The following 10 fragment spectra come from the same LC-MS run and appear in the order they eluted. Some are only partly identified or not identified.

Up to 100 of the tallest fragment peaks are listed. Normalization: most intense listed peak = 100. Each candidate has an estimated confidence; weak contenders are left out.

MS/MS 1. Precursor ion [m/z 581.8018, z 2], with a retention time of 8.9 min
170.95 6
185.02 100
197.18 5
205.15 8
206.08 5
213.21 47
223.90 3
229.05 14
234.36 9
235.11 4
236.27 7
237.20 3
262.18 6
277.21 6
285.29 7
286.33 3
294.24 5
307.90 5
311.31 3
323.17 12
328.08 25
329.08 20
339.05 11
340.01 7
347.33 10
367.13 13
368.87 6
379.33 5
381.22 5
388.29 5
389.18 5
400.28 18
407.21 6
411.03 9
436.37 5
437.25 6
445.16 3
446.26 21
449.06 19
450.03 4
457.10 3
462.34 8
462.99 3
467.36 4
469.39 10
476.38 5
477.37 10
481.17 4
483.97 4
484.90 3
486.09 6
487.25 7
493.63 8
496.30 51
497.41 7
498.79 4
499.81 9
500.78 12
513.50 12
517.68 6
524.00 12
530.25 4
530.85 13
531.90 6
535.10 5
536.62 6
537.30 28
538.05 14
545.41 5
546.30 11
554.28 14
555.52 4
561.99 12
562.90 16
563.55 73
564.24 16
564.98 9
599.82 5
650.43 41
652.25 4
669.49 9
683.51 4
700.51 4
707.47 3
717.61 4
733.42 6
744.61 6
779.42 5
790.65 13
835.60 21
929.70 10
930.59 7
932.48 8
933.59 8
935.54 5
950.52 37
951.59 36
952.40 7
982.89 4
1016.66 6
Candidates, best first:
- VLN[+0.9840]GQSSELSK (confidence 98%)
Identified fragments:
m/z 234.36: y2
m/z 347.33: y3
m/z 476.38: y4
m/z 563.55: y5
m/z 650.43: y6
m/z 835.60: y8
m/z 950.52: y9
m/z 213.21: b2
m/z 328.08: b3
m/z 513.50: b5
m/z 929.70: b9
m/z 1016.66: b10
m/z 545.41: y5-H2O
m/z 546.30: y5-NH3
m/z 932.48: y9-H2O
m/z 311.31: b3-NH3
m/z 367.13: b4-H2O
m/z 496.30: b5-NH3
m/z 669.49: b7-H2O
m/z 185.02: a2
m/z 497.41: b5-NH3 13C
m/z 930.59: b9 13C

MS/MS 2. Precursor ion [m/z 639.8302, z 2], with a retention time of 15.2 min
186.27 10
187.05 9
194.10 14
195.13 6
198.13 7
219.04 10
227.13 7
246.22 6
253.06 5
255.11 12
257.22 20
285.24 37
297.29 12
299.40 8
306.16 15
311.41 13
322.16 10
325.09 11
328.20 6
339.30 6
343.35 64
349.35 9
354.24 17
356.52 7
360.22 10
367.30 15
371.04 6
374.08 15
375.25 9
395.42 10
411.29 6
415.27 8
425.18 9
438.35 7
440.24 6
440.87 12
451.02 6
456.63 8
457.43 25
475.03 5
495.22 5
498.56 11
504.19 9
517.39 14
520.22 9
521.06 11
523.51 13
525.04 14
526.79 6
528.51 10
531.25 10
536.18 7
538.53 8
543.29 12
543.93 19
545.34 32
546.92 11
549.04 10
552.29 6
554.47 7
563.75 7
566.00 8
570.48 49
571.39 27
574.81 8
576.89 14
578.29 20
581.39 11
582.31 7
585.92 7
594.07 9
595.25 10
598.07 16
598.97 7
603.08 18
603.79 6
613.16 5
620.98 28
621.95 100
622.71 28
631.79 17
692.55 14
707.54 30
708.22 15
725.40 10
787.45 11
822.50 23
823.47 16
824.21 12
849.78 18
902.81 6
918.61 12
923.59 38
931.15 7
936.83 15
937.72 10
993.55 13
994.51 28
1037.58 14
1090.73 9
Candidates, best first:
- GNIATN[+0.9840]HNLPAR (confidence 70%)
- GNIATNHN[+0.9840]LPAR (confidence 25%)
Identified fragments under the best match:
m/z 246.22: y2
m/z 343.35: y3
m/z 570.48: y5
m/z 707.54: y6
m/z 822.50: y7
m/z 923.59: y8
m/z 994.51: y9
m/z 285.24: b3
m/z 457.43: b5
m/z 438.35: y4-H2O
m/z 339.30: b4-NH3
m/z 440.24: b5-NH3
m/z 918.61: b9-H2O
m/z 257.22: a3

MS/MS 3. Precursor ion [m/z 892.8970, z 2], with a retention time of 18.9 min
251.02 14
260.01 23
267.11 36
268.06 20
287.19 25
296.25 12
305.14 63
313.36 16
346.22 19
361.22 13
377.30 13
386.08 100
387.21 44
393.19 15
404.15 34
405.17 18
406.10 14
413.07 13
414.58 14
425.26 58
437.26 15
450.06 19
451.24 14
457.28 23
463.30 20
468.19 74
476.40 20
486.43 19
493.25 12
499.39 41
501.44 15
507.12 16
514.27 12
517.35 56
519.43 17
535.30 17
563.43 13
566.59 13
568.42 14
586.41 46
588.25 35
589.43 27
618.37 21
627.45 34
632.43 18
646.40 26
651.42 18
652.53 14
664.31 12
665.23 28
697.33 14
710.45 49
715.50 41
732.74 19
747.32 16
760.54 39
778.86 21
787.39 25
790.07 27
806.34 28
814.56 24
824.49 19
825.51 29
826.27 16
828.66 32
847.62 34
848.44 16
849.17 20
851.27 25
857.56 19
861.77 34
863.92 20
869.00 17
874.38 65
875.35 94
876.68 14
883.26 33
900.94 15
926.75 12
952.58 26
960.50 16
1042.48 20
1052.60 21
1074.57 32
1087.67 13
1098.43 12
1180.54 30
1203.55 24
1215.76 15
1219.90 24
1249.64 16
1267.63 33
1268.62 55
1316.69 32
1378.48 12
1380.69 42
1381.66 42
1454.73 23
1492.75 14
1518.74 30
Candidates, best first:
- EHHLSEVQNM[+15.9949]ASEEK as its M+1 isotope (confidence 85%)
Identified fragments:
m/z 563.43: y5
m/z 710.45: y6
m/z 824.49: y7
m/z 952.58: y8
m/z 1180.54: y10
m/z 1267.63: y11
m/z 1380.69: y12
m/z 267.11: b2
m/z 404.15: b3
m/z 517.35: b4
m/z 960.50: b8
m/z 1074.57: b9
m/z 1249.64: y11-H2O
m/z 499.39: b4-H2O
m/z 586.41: b5-H2O
m/z 1203.55: b10-H2O
m/z 883.26: p-H2O++
m/z 1381.66: y12 13C

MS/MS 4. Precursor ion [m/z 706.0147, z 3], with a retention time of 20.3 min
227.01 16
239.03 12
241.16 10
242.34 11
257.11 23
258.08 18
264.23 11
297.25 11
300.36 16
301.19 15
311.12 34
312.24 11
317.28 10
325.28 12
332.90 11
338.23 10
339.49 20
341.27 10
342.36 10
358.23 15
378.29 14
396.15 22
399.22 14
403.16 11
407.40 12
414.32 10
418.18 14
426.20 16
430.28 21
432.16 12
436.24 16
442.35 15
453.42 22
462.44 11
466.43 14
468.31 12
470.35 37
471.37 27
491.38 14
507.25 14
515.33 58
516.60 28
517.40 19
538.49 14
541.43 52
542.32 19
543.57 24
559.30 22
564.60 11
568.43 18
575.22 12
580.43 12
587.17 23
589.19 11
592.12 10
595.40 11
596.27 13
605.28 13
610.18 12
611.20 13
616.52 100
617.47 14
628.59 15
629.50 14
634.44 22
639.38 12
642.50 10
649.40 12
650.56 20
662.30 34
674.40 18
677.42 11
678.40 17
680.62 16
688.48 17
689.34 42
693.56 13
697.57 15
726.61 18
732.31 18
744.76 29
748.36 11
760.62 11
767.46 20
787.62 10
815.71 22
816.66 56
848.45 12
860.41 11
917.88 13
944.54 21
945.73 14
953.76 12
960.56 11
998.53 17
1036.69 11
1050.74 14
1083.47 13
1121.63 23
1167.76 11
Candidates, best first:
- AAQQAASSSGQGQQAQ[+0.9840]TPTGIK (confidence 50%)
- AAQQAASSSGQGQQ[+0.9840]AQTPTGIK (confidence 10%)
- AAQQAASSSGQ[+0.9840]GQQAQTPTGIK (confidence 10%)
- AAQQ[+0.9840]AASSSGQGQQAQTPTGIK (confidence 5%)
Identified fragments under the best match:
m/z 317.28: y3
m/z 418.18: y4
m/z 515.33: y5
m/z 616.52: y6
m/z 816.66: y8
m/z 944.54: y9
m/z 399.22: b4
m/z 470.35: b5
m/z 541.43: b6
m/z 587.17: b13++
m/z 542.32: b6 13C
m/z 617.47: y6 13C
m/z 945.73: y9 13C

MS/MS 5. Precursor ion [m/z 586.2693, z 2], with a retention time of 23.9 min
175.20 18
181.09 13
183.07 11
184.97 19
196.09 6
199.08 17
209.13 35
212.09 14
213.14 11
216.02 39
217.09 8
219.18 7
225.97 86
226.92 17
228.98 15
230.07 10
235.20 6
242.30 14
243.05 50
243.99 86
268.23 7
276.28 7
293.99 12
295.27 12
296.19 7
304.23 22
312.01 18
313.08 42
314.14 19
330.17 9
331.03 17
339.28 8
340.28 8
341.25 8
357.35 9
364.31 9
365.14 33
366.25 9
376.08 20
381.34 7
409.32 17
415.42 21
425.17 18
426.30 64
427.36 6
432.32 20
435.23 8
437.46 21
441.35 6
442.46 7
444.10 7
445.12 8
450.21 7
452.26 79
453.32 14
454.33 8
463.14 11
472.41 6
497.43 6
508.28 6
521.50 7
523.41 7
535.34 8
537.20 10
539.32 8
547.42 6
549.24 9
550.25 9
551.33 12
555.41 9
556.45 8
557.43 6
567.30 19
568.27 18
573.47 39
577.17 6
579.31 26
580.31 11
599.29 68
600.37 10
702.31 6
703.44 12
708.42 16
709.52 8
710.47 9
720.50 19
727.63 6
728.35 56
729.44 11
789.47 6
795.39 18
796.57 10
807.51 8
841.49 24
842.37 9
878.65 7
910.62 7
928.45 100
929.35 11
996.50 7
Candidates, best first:
- N[+0.9840]QSLEFSAM[+15.9949]K (confidence 65%)
- NQ[+0.9840]SLEFSAM[+15.9949]K (confidence 30%)
Identified fragments under the best match:
m/z 293.99: y2
m/z 365.14: y3
m/z 452.26: y4
m/z 599.29: y5
m/z 728.35: y6
m/z 841.49: y7
m/z 928.45: y8
m/z 243.99: b2
m/z 331.03: b3
m/z 444.10: b4
m/z 573.47: b5
m/z 720.50: b6
m/z 807.51: b7
m/z 276.28: y2-H2O
m/z 435.23: y4-NH3
m/z 225.97: b2-H2O
m/z 313.08: b3-H2O
m/z 426.30: b4-H2O
m/z 702.31: b6-H2O
m/z 789.47: b7-H2O
m/z 216.02: a2
m/z 366.25: y3 13C
m/z 453.32: y4 13C
m/z 600.37: y5 13C
m/z 729.44: y6 13C
m/z 842.37: y7 13C
m/z 929.35: y8 13C

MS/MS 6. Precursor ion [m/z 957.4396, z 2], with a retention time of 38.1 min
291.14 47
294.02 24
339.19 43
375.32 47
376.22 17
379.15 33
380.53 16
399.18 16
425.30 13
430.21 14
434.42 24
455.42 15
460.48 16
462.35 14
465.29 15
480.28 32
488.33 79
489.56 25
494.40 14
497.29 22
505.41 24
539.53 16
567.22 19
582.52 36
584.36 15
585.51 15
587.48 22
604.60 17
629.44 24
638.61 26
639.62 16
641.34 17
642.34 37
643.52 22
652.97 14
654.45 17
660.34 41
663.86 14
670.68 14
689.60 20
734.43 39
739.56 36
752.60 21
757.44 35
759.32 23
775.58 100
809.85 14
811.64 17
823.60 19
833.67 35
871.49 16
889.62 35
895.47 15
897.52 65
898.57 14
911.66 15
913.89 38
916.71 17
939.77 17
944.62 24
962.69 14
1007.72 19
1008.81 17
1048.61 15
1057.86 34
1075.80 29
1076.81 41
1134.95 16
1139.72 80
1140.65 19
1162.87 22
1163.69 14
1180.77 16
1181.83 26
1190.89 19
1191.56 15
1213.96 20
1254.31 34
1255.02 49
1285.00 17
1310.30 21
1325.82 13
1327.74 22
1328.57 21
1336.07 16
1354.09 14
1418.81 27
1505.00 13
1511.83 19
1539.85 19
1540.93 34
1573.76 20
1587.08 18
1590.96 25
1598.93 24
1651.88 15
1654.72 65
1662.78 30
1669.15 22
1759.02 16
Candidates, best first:
- HNSGTYN[+0.9840]NQYM[+15.9949]VLDLK (confidence 80%)
- HNSGTYNN[+0.9840]QYM[+15.9949]VLDLK (confidence 15%)
Identified fragments under the best match:
m/z 375.32: y3
m/z 488.33: y4
m/z 587.48: y5
m/z 734.43: y6
m/z 897.52: y7
m/z 1139.72: y9
m/z 1662.78: y14
m/z 339.19: b3
m/z 497.29: b5
m/z 660.34: b6
m/z 1539.85: b13
m/z 1654.72: b14
m/z 379.15: b4-NH3
m/z 480.28: b5-NH3
m/z 642.34: b6-H2O
m/z 376.22: y3 13C
m/z 898.57: y7 13C
m/z 1140.65: y9 13C

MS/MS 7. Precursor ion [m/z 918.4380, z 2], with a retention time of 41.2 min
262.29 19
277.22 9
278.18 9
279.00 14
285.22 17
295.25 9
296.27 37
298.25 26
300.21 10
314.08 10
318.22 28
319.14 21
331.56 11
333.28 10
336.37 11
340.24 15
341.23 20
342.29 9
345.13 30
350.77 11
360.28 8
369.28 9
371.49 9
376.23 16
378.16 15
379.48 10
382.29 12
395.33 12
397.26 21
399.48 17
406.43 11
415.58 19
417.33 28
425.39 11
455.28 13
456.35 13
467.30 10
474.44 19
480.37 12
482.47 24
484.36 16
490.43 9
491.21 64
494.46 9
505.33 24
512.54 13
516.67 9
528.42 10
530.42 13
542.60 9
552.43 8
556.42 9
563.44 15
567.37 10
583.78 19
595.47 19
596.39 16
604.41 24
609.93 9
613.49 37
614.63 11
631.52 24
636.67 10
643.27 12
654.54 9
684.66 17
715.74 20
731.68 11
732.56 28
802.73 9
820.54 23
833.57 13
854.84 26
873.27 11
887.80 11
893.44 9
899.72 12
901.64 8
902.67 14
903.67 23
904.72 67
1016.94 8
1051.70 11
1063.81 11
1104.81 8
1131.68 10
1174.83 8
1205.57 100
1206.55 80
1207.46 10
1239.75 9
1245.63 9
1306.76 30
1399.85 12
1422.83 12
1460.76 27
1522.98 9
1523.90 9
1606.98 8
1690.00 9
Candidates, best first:
- LTVTDTPGFGDQIN[+0.9840]NDK (confidence 90%)
- LTVTDTPGFGDQINN[+0.9840]DK (confidence 10%)
Identified fragments under the best match:
m/z 262.29: y2
m/z 376.23: y3
m/z 491.21: y4
m/z 604.41: y5
m/z 732.56: y6
m/z 904.72: y8
m/z 1051.70: y9
m/z 1205.57: y11
m/z 1306.76: y12
m/z 1522.98: y14
m/z 415.58: b4
m/z 530.42: b5
m/z 631.52: b6
m/z 1104.81: b11
m/z 1460.76: b14
m/z 1690.00: b16
m/z 296.27: b3-H2O
m/z 397.26: b4-H2O
m/z 512.54: b5-H2O
m/z 613.49: b6-H2O
m/z 614.63: b6-H2O 13C
m/z 1206.55: y11 13C
m/z 1523.90: y14 13C

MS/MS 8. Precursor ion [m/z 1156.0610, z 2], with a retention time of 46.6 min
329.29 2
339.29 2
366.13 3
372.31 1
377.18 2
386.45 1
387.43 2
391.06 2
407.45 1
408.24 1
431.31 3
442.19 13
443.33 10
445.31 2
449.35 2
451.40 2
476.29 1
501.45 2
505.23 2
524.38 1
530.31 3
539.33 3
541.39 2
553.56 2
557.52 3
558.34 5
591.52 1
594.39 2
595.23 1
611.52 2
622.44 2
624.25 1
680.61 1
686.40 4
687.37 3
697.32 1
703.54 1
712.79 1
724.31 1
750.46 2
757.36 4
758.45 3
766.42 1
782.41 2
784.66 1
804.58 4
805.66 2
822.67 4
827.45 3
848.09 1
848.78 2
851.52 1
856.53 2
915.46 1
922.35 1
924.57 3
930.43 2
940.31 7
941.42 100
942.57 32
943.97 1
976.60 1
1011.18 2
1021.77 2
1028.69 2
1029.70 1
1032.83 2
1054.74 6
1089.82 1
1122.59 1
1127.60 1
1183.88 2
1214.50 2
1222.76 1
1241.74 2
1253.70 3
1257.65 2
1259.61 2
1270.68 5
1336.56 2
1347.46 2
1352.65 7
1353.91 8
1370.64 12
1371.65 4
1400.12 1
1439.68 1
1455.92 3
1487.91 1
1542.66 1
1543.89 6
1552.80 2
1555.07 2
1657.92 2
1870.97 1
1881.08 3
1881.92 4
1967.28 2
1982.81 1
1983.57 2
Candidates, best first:
- SEDVPQLSGQSEIPSAEDLPGR (confidence 99%)
Identified fragments:
m/z 442.19: y4
m/z 557.52: y5
m/z 686.40: y6
m/z 757.36: y7
m/z 941.42: y9
m/z 1054.74: y10
m/z 1270.68: y12
m/z 1455.92: y14
m/z 1881.08: y18
m/z 431.31: b4
m/z 1370.64: b13
m/z 539.33: y5-H2O
m/z 827.45: y8-NH3
m/z 924.57: y9-NH3
m/z 1253.70: y12-NH3
m/z 1352.65: b13-H2O
m/z 942.57: y9 13C
m/z 1371.65: b13 13C
m/z 1881.92: y18 13C

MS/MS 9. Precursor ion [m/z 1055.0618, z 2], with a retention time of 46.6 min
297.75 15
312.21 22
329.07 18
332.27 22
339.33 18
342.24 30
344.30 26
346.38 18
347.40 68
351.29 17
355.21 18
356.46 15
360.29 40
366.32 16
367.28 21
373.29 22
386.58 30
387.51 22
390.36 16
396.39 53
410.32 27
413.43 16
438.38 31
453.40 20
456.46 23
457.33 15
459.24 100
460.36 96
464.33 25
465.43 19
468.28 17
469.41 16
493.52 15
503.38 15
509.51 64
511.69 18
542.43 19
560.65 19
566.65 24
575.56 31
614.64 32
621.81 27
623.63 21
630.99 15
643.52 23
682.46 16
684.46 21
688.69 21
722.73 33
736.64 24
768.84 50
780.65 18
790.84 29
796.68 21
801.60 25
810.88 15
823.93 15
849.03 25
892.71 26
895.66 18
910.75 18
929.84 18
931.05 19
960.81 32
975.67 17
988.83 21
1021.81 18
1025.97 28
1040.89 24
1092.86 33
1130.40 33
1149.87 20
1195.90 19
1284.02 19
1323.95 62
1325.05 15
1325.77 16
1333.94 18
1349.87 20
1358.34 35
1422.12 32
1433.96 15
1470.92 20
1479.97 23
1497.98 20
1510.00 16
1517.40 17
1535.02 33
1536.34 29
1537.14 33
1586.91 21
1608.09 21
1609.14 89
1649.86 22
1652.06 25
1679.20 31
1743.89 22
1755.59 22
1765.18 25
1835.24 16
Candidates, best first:
- M[+15.9949]VLAAAGGVEHQQLLDLAQ[+0.9840]K (confidence 55%)
Identified fragments:
m/z 347.40: y3
m/z 575.56: y5
m/z 688.69: y6
m/z 801.60: y7
m/z 929.84: y8
m/z 1323.95: y11
m/z 1479.97: y13
m/z 1537.14: y14
m/z 1608.09: y15
m/z 1679.20: y16
m/z 360.29: b3
m/z 1422.12: b14
m/z 1535.02: b15
m/z 1649.86: b16
m/z 413.43: b4-H2O
m/z 332.27: a3
m/z 1325.05: y11 13C

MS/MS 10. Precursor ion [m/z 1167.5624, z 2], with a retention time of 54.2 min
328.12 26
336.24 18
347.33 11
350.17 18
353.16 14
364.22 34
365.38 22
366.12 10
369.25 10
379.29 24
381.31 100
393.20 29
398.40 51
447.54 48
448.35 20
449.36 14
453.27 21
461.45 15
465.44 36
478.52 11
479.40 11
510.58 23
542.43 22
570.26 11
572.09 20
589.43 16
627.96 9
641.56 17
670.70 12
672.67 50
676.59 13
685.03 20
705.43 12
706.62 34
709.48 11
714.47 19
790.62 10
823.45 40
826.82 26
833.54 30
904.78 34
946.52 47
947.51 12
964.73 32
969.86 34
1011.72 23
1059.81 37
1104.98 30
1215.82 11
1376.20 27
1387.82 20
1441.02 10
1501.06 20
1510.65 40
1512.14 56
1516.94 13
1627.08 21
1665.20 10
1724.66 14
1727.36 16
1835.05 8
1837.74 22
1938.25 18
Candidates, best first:
- NPWPNVDAHSGVLLQYYGM[+15.9949]R as its M+1 isotope (confidence 99%)
Identified fragments:
m/z 379.29: y3
m/z 542.43: y4
m/z 705.43: y5
m/z 833.54: y6
m/z 946.52: y7
m/z 1059.81: y8
m/z 1215.82: y10
m/z 1510.65: y13
m/z 398.40: b3
m/z 823.45: b7
m/z 1387.82: b13
m/z 1501.06: b14
m/z 381.31: b3-NH3
m/z 478.52: b4-NH3
m/z 947.51: y7 13C

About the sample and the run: The sample material stems from Mus musculus. Digestion: trypsin. Note that the data were acquired on LTQ Orbitrap Elite with CID fragmentation. Fragment m/z values are accurate only to about 0.5.